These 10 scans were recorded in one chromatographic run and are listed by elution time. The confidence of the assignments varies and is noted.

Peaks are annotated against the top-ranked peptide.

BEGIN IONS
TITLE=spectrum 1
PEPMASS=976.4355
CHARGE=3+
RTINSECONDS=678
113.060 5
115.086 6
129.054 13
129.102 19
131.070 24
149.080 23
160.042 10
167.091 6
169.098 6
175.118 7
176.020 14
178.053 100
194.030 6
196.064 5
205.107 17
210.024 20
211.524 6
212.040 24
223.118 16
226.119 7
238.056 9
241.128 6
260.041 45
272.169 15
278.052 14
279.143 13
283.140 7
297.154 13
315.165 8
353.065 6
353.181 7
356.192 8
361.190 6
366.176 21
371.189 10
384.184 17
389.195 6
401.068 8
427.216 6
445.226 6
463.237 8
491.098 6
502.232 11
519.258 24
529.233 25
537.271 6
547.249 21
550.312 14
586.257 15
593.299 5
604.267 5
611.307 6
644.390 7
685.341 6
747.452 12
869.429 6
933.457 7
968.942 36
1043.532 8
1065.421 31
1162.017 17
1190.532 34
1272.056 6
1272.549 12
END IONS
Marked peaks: 175.118 is y1, 226.119 is int GPA, 283.140 is int GGPA, 356.192 is a5, 366.176 is b5-H2O, 384.184 is b5, 519.258 is a6, 529.233 is b6-H2O, 547.249 is b6, 586.257 is b7-H2O, 604.267 is b7, 968.942 is y17^2, 1162.017 is y21^2, 1190.532 is y22^2, 1272.056 is y23^2, 1272.549 is y23^2 M+1
Rank 1: TGGPAYGPSSDPSTASETESEKREESNR via the M+1 peak - tentative

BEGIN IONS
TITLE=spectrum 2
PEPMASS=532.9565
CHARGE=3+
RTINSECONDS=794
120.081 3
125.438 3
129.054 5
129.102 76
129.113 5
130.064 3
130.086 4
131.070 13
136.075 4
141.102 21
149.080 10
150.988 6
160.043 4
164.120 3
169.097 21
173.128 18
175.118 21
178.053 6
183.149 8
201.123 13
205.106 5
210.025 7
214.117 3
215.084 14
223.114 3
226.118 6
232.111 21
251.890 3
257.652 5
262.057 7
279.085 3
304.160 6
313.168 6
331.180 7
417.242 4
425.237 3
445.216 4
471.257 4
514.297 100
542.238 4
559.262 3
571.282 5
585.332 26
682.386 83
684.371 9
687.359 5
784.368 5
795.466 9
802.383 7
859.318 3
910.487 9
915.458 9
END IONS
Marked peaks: 129.113 is immonium R, 141.102 is int PA-CO, 169.097 is int PA, 175.118 is y1, 214.117 is int VN, 215.084 is b2-NH3, 223.114 is b4^2, 232.111 is b2, 257.652 is y4^2, 304.160 is y2, 313.168 is b3-H2O, 331.180 is b3, 417.242 is y3, 445.216 is b4, 471.257 is int NKDL, 514.297 is y4, 542.238 is b5-NH3, 559.262 is b5, 585.332 is y5, 682.386 is y6, 687.359 is b6, 784.368 is b7-H2O, 795.466 is y7, 802.383 is b7, 910.487 is y8, 915.458 is b8
Rank 1: CKVNNKDLPAPIER - confident

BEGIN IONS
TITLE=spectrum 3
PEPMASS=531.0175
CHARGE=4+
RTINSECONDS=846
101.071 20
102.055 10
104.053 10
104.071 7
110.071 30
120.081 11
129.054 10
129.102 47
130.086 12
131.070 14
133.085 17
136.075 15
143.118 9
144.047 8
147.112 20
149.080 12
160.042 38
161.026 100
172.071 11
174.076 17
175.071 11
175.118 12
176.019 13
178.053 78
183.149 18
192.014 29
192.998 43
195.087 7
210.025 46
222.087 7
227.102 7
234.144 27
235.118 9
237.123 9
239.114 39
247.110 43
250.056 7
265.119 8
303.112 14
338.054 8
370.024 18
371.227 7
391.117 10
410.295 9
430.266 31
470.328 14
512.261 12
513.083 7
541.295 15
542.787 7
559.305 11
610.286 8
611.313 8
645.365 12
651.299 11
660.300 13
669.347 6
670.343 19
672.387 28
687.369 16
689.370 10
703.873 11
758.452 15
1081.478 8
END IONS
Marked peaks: 101.071 is immonium Q, 102.055 is immonium E, 110.071 is immonium H, 120.081 is immonium F, 129.102 is y1-H2O, 130.086 is y1-NH3, 147.112 is y1, 234.144 is y2, 239.114 is b2, 430.266 is y4, 541.295 is y5-H2O, 559.305 is y5, 651.299 is b13-H2O^2, 660.300 is b13^2, 669.347 is y6-H2O, 670.343 is y6-NH3, 687.369 is y6
Rank 1: THSSETGTRFGGTLQEPVSK via the M+2 peak - fairly confident

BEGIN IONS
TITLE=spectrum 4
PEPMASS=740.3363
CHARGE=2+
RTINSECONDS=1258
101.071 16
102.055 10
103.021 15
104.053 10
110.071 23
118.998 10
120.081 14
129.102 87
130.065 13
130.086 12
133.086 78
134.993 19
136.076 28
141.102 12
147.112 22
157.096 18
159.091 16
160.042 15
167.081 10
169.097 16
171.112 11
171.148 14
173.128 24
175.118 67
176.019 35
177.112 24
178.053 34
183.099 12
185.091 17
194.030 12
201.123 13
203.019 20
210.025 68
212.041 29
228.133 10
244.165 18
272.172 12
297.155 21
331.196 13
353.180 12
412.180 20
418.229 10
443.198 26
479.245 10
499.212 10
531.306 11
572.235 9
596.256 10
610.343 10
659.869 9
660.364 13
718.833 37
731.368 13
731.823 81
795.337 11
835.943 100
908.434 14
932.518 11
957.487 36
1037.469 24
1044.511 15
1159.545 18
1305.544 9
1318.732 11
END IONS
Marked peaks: 102.055 is immonium E, 104.053 is immonium M, 175.118 is y1, 443.198 is b4, 572.235 is b5, 731.823 is parent-NH3^2, 795.337 is y6, 908.434 is y7, 1037.469 is y8, 1305.544 is b11
Rank 1: (+43.01)-GRADELC(+57.02)TMVER - doubtful

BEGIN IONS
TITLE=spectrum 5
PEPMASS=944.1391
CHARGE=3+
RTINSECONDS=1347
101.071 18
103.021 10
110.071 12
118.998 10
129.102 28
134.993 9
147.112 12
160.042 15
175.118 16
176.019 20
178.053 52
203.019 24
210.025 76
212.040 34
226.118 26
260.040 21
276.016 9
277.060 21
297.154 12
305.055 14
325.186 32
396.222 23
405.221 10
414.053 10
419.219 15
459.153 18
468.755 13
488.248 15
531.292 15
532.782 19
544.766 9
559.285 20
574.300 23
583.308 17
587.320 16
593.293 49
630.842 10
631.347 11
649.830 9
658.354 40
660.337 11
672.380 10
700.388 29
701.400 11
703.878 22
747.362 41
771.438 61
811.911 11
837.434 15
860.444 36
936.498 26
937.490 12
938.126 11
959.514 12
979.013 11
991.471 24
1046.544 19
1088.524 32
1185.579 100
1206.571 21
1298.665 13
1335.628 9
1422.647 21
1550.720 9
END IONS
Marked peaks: 101.071 is immonium Q, 110.071 is immonium H, 175.118 is y1, 419.219 is b7^2, 468.755 is b8^2, 531.292 is y4, 532.782 is b9^2, 574.300 is b10-H2O^2, 583.308 is b10^2, 630.842 is b11-H2O^2, 631.347 is b11-H2O^2 M+1, 660.337 is y5, 703.878 is b12^2, 747.362 is y6, 811.911 is b14^2, 837.434 is b7, 860.444 is y7, 936.498 is b8, 959.514 is y8, 1046.544 is y9, 1206.571 is y10, 1335.628 is y11, 1422.647 is y12, 1550.720 is y13
Rank 1: TTRVNQHVQTLQSEC(+57.02)SVLSENLER via the M+2 peak - confident

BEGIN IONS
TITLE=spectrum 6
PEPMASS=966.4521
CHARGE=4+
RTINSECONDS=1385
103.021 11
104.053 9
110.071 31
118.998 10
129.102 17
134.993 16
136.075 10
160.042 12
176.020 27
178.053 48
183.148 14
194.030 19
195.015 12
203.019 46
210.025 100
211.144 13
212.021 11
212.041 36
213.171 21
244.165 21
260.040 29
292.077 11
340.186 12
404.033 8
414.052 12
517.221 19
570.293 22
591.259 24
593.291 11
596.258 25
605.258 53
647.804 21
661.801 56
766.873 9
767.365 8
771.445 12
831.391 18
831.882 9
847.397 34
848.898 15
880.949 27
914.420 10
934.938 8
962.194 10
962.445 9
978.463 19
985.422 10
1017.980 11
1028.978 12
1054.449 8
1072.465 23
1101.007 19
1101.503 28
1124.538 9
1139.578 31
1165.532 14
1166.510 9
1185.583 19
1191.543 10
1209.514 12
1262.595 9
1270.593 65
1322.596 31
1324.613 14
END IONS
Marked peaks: 104.053 is immonium M, 110.071 is immonium H, 183.148 is int LP-CO, 211.144 is int LP, 292.077 is b2, 340.186 is int PLE, 517.221 is y5, 570.293 is y11^2, 596.258 is b10-H2O^2, 605.258 is b10^2, 661.801 is b11^2, 766.873 is b13^2, 831.391 is b14^2, 847.397 is y28^3, 848.898 is y19^2, 914.420 is y20^2, 978.463 is y22^2, 985.422 is b8, 1017.980 is b19^2, 1028.978 is y23^2, 1054.449 is b9-H2O, 1072.465 is b9, 1101.007 is y25^2, 1101.503 is y25^2 M+1, 1139.578 is y11, 1165.532 is y26^2, 1209.514 is b10, 1270.593 is y28^2, 1322.596 is b11
Rank 1: MC(+57.02)SLHDQLSHLPLEGSTGAMGGGSNGGAPPKRGSPGSEQ via the M+1 peak - fairly confident

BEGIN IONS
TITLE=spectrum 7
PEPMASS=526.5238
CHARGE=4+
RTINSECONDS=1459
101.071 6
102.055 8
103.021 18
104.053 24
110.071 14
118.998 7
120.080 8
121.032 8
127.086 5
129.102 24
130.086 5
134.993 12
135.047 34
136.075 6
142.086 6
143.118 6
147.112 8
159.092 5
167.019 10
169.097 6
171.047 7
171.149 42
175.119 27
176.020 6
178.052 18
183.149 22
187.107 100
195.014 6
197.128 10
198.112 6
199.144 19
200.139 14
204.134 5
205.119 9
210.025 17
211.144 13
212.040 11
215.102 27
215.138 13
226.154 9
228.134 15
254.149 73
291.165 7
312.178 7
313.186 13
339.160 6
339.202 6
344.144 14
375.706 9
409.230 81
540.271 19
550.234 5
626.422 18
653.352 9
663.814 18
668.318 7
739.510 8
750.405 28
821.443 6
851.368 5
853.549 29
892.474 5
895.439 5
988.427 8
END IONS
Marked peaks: 102.055 is immonium E, 104.053 is immonium M, 110.071 is immonium H, 175.119 is y1, 187.107 is a2, 205.119 is y3^2, 215.102 is b2, 312.178 is y2, 344.144 is b3, 375.706 is y6^2, 409.230 is y3, 540.271 is y4, 653.352 is y5, 750.405 is y6, 821.443 is y7, 892.474 is y8
Rank 1: DVELNIMKHEAAPLMPHR via the M+2 peak - confident

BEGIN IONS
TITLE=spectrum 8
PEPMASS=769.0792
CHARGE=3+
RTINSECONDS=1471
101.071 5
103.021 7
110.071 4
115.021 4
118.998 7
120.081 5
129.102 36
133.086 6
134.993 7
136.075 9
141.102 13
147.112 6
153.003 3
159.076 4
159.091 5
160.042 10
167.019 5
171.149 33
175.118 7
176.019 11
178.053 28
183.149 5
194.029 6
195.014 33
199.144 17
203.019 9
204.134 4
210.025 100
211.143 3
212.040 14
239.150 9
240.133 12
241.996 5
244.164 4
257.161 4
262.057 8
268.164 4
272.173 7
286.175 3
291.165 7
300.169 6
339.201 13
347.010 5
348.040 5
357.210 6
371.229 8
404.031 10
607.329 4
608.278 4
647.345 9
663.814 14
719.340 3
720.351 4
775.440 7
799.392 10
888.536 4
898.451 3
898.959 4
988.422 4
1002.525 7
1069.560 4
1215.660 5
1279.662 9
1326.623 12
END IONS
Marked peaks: 101.071 is immonium Q, 159.091 is immonium W, 175.118 is y1, 257.161 is y2-NH3, 272.173 is a2, 300.169 is b2, 647.345 is y6, 775.440 is y7, 1002.525 is y18^2
Rank 1: LWDC(+57.02)ETGKQLALLKTNSAVR via the M+2 peak - fairly confident

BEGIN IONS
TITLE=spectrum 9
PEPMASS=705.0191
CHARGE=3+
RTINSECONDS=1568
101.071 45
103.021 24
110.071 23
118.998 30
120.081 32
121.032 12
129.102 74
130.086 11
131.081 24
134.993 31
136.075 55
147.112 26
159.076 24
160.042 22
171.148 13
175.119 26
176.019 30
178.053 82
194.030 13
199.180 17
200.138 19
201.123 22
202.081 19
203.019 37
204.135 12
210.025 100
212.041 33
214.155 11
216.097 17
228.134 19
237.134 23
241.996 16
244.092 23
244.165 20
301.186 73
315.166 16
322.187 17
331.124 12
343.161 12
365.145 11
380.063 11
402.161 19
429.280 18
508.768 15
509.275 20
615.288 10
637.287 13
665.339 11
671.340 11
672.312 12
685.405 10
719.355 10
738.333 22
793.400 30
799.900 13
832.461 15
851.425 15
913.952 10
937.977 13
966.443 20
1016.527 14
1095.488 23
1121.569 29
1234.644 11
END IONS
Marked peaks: 101.071 is immonium Q, 120.081 is immonium F, 129.102 is y1-H2O, 130.086 is y1-NH3, 131.081 is a2, 136.075 is immonium Y, 147.112 is y1, 159.076 is b2, 204.135 is y2, 301.186 is y3, 315.166 is int INS, 331.124 is int SQD, 343.161 is int DIN, 365.145 is int NSY, 402.161 is b4, 429.280 is y4, 685.405 is y6, 799.900 is y13^2, 832.461 is y7, 913.952 is y15^2, 1121.569 is y9, 1234.644 is y10
Rank 1: ASQDINSYLSW(+15.99)FQQKPGK - leaning

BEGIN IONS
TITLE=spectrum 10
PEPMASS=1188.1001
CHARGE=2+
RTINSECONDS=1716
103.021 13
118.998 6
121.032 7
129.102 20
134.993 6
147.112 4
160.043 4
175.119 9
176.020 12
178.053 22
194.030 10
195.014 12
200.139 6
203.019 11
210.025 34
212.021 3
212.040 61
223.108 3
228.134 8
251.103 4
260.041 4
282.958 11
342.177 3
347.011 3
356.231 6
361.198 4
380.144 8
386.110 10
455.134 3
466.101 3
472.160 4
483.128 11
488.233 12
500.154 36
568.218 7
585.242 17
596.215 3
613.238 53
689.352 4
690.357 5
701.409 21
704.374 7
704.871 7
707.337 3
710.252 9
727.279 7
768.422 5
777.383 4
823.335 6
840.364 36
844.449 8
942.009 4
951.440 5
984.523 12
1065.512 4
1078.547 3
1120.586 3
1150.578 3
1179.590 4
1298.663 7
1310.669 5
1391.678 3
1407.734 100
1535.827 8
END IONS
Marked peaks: 175.119 is y1, 200.139 is int NI-CO, 228.134 is int NI, 342.177 is int NIN, 356.231 is int NLK, 361.198 is y2, 386.110 is b3, 472.160 is a4, 483.128 is b4-NH3, 500.154 is b4, 585.242 is a5, 596.215 is b5-NH3, 613.238 is b5, 701.409 is y5, 704.374 is y12^2, 704.871 is y12^2 M+1, 710.252 is b6-NH3, 727.279 is b6, 768.422 is y13^2, 823.335 is b7-NH3, 840.364 is b7, 951.440 is b8-NH3, 984.523 is y8, 1065.512 is b9, 1179.590 is parent-NH3^2, 1310.669 is y11, 1391.678 is b12, 1407.734 is y12, 1535.827 is y13
Rank 1: C(+57.02)N(-17.03)QNINLKPPTQPADQLVWR - tentative; alternatively C(+57.02)NQ(-17.03)NINLKPPTQPADQLVWR - doubtful; alternatively C(+57.02)NQN(-17.03)INLKPPTQPADQLVWR - doubtful

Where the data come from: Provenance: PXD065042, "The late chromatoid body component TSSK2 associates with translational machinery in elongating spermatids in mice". Source species: Mus musculus. Conditions of this sample: strain: C57BL/6; material: testis lysate; treatment: anti-TSSK2 immunoprecipitation; extract: co-immunoprecipitation on Protein G beads. Protease for the digest: trypsin. Fragment spectra were generated by HCD and measured on Q Exactive HF.